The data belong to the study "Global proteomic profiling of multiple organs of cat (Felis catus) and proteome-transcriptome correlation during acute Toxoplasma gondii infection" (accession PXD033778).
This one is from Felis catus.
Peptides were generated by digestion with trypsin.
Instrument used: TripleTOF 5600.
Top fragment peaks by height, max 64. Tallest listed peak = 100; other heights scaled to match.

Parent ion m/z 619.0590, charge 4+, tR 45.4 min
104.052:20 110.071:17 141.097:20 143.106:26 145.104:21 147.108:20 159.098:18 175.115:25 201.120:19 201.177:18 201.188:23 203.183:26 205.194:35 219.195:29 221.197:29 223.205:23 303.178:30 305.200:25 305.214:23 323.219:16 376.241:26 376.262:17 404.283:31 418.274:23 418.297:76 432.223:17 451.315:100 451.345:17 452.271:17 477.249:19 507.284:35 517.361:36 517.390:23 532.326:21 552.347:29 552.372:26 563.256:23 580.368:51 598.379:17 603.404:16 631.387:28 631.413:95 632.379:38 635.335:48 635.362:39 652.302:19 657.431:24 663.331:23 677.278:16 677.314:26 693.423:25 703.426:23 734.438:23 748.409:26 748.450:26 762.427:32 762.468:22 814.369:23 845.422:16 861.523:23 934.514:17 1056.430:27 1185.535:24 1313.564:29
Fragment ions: 303.178 y2 | 432.223 y3 | 563.256 y4 | 677.314 y5 | 814.369 y6 | 1313.564 y10 | 418.297 b1 | 517.361 b2 | 631.413 b3 | 603.404 a3 | 104.052 immonium M | 110.071 immonium H | 305.214 whole tag
Matches: {"(+304.21)-LVNMLDAVQENQHNMEQR": "99%"}
PTMs: an iTRAQ 8-plex tag on the N-terminus
Theoretical neutral mass: 2472.2156 Da
Protein: Caveolae associated protein 2 (CAVIN2, A0ABI7XUL2)
Location: 65-82
Neutral mass: 2472.207 Da
Order not fixed by the main ion series: M4-V8, Q9-Q12, Q17-R18